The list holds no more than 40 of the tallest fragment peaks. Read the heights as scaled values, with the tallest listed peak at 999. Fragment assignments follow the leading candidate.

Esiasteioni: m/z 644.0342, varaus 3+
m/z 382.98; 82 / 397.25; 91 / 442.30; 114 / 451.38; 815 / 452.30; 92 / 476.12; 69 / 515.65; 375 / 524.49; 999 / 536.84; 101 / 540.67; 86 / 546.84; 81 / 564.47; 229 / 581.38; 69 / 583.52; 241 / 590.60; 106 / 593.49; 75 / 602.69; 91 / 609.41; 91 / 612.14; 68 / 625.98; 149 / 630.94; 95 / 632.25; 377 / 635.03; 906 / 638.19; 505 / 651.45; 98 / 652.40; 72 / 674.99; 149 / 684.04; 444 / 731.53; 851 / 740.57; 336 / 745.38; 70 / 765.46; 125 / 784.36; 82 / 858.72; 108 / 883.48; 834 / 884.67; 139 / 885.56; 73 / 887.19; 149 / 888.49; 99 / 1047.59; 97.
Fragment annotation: 451.38 = y1 +K[+304.2071], 564.47 = y2 +I, 651.45 = y3 +S, 765.46 = y4 +N, 476.12 = y6++ +NA, 1047.59 = y7 +P, 524.49 = y7++, 602.69 = y9++ +GV, 784.36 = b5, 883.48 = b6 +V, 442.30 = b6++, 583.52 = b9++ +PNA, 684.04 = b11++ +NS, 740.57 = b12++ +I, 593.49 = y9-H2O++, 674.99 = b11-H2O++, 731.53 = b12-H2O++, 638.19 = precursor-H2O+++, 452.30 = y1 isotope, 884.67 = b6 isotope
Top hit: [+304.2071]-STSFGVPNANSIK[+304.2071]
Confidence in the match: confident
Mods: a TMTpro tag on the N-terminus and a TMTpro tag on K13 | Error: -0.5 ppm | Explained intensity: 66% | Bonds covered: 8 of 12 | Taxon: Homo sapiens | Order taken from the database: S1-F4, N8-A9

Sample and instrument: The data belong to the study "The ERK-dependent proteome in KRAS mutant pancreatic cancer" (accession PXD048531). The sample is from Homo sapiens. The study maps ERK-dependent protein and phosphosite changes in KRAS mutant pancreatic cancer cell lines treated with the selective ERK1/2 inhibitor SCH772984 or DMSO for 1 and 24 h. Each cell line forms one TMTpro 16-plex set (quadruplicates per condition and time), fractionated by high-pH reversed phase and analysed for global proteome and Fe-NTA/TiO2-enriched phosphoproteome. Conditions of this sample: material: cultured cells; health: pancreatic ductal adenocarcinoma (KRAS mutant); extract: total peptides (global proteome); multiplexed conditions: SCH772984 1 uM vs vehicle (DMSO), 1 h and 24 h; fraction: 16. The proteins had been digested by trypsin. Acquired on Orbitrap Fusion Lumos with CID. Fragment masses are of low resolution, good to about 0.5 m/z.